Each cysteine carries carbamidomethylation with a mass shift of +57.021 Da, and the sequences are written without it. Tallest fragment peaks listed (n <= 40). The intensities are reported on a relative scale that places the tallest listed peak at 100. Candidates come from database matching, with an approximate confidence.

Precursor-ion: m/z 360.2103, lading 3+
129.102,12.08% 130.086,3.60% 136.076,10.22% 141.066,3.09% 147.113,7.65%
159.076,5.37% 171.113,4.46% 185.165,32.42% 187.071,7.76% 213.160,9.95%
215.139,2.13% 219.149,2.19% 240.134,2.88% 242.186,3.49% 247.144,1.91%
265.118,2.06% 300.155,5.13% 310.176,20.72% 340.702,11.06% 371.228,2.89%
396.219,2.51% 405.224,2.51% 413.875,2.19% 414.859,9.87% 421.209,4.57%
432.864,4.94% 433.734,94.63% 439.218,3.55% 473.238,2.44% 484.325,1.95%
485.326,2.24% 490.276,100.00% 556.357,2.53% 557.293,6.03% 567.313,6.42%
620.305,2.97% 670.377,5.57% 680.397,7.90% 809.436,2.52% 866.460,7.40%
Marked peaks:
| m/z | ion |
|---|---|
| 490.28 | y8++ |
| 433.73 | y7++ |
| 185.17 | a2 |
| 310.18 | y2 |
| 129.10 | y1-H2O |
| 340.70 | y5++ |
| 136.08 | imm. Y |
| 213.16 | b2 |
| 680.40 | y5 |
| 187.07 | int GE |
| 147.11 | y1 |
| 866.46 | y7 |
| 567.31 | y4 |
| 159.08 | int GE-CO |
| 300.16 | int LGE |
| 421.21 | y3-H2O |
| 171.11 | int LG |
| 130.09 | y1-NH3 |
| 439.22 | y3 |
| 242.19 | a3 |
| 371.23 | int ELK |
| 809.44 | y6 |
| 396.22 | y6-H2O++ |
| 405.22 | y6++ |
Top hit: VLGELKEYK
Reliability: 99%
Chemical formula: C50H83N11O15
Error: +1.9 ppm
Backbone bonds with an ion: 8 of 8
Stretches of unproven order: none

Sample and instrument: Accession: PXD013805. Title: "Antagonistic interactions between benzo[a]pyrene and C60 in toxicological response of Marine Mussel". This sample is of Mytilus galloprovincialis origin. Marine mussels were exposed for 3 days to benzo[a]pyrene, fullerene (nC60) or mixtures of benzo[a]pyrene with 1 mg/L nC60, against a DMSO vehicle control, to study the interaction of the two contaminants. Label-free shotgun proteomics of digestive gland tissue (3 pooled mussels per replicate) was used alongside DNA damage biomarkers and chemical uptake measurements. Conditions of this sample: material: digestive gland. Enzymatic digestion was performed using trypsin. The spectra were recorded on LTQ Orbitrap Velos.